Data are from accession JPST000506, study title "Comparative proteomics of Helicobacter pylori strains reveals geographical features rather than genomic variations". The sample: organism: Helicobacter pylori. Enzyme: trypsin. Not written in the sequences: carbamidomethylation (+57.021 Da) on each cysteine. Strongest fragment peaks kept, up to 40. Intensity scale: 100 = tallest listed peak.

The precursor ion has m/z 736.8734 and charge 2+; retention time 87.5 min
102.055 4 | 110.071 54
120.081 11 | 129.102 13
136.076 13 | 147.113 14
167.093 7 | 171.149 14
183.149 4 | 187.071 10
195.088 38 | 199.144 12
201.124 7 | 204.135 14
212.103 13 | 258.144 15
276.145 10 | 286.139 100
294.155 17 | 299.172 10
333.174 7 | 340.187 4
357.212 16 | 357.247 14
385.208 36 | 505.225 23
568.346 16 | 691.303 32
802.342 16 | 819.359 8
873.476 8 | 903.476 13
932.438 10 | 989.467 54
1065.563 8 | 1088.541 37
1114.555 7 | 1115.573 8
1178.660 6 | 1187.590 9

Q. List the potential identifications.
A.
- ADVVVGIQWGDEGK (confident)

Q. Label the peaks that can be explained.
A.
102.055,imm(E)
129.102,y1-H2O
147.113,y1
171.149,VV-CO internal
187.071,b2
199.144,VV internal
204.135,y2
258.144,a3
286.139,b3
299.172,GIQ internal
333.174,y3
357.212,a4
385.208,b4
505.225,y5
691.303,y6
802.342,y7-NH3
819.359,y7
932.438,y8
989.467,y9
1088.541,y10
1187.590,y11

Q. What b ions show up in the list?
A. b2, b3 and b4.

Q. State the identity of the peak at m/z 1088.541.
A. The peak at m/z 1088.541 is assigned to y10, which represents the last 10 residues (VGIQWGDEGK), charge 1+.

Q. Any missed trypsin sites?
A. No.

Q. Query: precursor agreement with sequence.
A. We calculate m/z 736.8726, so the error is +1.0 ppm.